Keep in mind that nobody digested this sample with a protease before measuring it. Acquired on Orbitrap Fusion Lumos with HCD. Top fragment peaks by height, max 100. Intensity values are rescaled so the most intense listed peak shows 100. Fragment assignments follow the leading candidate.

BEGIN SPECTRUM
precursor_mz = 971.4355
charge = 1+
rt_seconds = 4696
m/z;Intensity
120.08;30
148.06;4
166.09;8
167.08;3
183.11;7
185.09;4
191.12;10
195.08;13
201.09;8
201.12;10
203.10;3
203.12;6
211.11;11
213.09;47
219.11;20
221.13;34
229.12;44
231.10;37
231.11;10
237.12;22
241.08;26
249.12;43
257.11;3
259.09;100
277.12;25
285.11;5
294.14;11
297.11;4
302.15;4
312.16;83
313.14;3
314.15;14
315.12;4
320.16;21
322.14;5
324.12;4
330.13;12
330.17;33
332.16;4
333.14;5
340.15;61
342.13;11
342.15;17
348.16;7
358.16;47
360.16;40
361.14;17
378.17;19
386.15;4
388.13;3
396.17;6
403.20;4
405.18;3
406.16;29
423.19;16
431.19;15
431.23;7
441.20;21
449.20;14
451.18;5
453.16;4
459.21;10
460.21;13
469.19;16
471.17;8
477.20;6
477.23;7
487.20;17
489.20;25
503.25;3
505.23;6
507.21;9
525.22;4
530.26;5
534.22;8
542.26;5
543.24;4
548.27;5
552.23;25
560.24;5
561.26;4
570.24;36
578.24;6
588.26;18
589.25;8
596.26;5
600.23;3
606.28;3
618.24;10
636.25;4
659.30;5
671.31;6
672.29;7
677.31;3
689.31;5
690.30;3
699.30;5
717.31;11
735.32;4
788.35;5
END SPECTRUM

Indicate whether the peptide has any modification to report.
The answer is no.

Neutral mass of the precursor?
Multiplying (m/z − 1.00728) by 1 gives a neutral mass of 970.428 Da.

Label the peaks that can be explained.
166.09: y1 +F, 237.12: y2 +A, 259.09: b2 +EE, 358.16: b3 +V, 487.20: b4 +E, 735.32: b6 +TF, 219.11: y2-H2O, 469.19: b4-H2O, 570.24: b5-H2O, 717.31: b6-H2O, 788.35: b7-H2O, 231.10: a2, 330.17: a3, 459.21: a4, 302.15: int(TFA-H2O), 320.16: int(TFA), 360.16: int(ETF-H2O), 378.17: int(ETF), 449.20: int(ETFA), 477.23: int(VETF), 120.08: imm. F

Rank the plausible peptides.
EEVETFAF, high, 99%